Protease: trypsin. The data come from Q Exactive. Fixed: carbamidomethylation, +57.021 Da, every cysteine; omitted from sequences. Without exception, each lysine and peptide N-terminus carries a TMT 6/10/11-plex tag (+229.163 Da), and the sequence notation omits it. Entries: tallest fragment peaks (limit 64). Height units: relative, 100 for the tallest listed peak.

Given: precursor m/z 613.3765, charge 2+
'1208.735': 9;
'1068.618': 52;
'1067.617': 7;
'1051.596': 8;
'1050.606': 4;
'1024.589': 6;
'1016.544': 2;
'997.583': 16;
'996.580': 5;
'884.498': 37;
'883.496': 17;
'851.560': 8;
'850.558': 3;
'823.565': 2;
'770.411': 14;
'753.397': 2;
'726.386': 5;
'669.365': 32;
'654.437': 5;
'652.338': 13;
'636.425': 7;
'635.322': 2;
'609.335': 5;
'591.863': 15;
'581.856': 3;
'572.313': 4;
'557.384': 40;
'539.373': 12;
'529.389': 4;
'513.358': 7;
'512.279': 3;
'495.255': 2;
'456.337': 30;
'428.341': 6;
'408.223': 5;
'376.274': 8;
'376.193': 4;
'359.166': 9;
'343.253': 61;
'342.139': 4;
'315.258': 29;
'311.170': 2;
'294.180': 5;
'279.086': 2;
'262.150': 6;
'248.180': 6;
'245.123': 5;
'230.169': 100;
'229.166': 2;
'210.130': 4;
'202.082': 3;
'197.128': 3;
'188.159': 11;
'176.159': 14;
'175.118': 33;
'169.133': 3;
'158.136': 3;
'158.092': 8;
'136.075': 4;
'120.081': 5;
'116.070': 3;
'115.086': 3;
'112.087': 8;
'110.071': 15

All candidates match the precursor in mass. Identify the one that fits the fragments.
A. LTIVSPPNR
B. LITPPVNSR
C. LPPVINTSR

Choice B (LITPPVNSR).

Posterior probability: 99%
Interpreted peaks:
mz,ion
112.09,R-NH3 immonium
158.09,y1-NH3+
169.13,int PV-CO
175.12,y1+
197.13,int PV
202.08,int NS
230.17,intact tag
245.12,y2-NH3+
262.15,y2+
294.18,int PPV
311.17,int PVN
315.26,a1+
343.25,b1+
359.17,y3-NH3+
376.19,y3+
408.22,int PPVN
428.34,a2+
456.34,b2+
495.26,int PPVNS
529.39,a3+
539.37,b3-H2O+
557.38,b3+
572.31,y5+
636.43,b4-H2O+
652.34,y6-NH3+
654.44,b4+
669.37,y6+
770.41,y7+
850.56,b6+
883.50,y8+